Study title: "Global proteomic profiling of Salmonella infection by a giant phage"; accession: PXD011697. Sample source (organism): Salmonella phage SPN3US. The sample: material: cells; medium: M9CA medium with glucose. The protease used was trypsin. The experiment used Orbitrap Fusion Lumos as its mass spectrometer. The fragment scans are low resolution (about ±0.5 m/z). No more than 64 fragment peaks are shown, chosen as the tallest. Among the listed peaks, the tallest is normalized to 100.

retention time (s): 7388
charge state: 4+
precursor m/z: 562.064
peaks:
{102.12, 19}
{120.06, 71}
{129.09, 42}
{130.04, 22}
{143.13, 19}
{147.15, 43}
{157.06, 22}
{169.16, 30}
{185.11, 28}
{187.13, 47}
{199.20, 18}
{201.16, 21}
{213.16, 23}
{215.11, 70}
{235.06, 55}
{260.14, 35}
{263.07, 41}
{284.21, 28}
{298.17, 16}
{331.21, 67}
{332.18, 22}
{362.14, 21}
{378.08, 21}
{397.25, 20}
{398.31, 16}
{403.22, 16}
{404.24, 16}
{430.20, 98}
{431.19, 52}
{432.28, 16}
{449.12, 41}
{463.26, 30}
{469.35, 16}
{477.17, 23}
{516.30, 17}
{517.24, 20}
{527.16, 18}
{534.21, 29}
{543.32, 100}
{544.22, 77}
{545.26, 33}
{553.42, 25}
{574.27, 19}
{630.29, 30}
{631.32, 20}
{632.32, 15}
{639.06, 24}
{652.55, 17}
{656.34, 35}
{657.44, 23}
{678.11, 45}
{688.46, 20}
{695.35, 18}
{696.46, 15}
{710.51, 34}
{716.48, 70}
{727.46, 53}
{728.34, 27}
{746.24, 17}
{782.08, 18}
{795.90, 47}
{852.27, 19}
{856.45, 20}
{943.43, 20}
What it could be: {"VDFDADKLKEN(+0.98)LEALLVALK": 0.85}
Modifications: deamidation on N11
Monoisotopic mass: 2244.2253 Da
Bonds covered: 11 of 19
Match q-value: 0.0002
Precursor neutral mass: 2244.227 Da
Residues whose order the peaks leave open: V1-D2, A5-L12
Assignments:
- 543.32: y5
- 430.20: y4
- 120.06: Imm-F
- 215.11: b2
- 331.21: y3
- 727.46: y7
- 187.13: a2
- 147.15: y1
- 129.09: y1-H2O
- 260.14: y2
- 656.34: y6
- 728.34: y7 isotope
- 639.06: b11 2+ or b17 3+
- 477.17: b4
- 362.14: b3
- 856.45: y8
- 695.35: b12 2+